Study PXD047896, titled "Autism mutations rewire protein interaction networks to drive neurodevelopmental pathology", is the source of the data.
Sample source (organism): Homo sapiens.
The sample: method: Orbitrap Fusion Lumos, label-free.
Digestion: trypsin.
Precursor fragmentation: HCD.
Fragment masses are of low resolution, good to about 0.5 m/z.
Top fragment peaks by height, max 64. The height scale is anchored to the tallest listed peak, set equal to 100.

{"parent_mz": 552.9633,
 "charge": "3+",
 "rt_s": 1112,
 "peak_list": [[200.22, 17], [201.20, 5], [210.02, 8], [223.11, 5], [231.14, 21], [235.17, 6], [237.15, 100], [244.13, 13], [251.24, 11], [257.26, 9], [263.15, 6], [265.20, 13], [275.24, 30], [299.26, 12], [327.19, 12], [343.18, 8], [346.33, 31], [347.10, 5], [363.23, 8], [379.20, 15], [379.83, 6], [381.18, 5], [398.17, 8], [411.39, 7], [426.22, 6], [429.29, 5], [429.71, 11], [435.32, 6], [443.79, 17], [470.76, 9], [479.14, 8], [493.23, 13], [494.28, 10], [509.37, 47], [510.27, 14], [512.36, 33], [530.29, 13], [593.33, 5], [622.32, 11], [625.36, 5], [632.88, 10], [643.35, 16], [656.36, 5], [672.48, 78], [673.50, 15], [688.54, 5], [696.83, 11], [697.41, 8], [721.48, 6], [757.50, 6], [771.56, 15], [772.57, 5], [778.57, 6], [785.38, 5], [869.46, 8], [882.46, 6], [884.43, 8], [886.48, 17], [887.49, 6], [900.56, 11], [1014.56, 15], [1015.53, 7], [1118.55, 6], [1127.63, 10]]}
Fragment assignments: 275.24: y2 +KK, 346.33: y3 +A, 509.37: y4 +Y, 672.48: y5 +Y, 771.56: y6 +V, 900.56: y7 +E, 1014.56: y8 +N, 1127.63: y9 +I, 632.88: y10^2+ +H, 696.83: y11^2+ +K, 778.57: y12^2+ +Y, 265.20: b2 +TY, 530.29: b4 +KH, 643.35: b5 +I, 757.50: b6 +N, 379.20: b6^2+, 886.48: b7 +E, 443.79: b7^2+, 493.23: b8^2+ +V, 656.36: b10^2+ +YY, 257.26: y2-H2O, 512.36: b4-H2O, 625.36: b5-H2O, 869.46: b7-NH3, 237.15: a2, 510.27: y4 iso1, 673.50: y5 iso1, 772.57: y6 iso1, 887.49: b7 iso1, 1015.53: y8 iso1
Rank 1: TYKHINEVYYAKK (very strong)
Modified residues: none | Molecular formula: C78H117N19O21 | Precursor mass error: +0.6 ppm | Explained intensity: 68% | Bond coverage: 11 of 12 | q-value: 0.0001 | Measured neutral mass: 1655.868 Da | Stretches of unproven order: none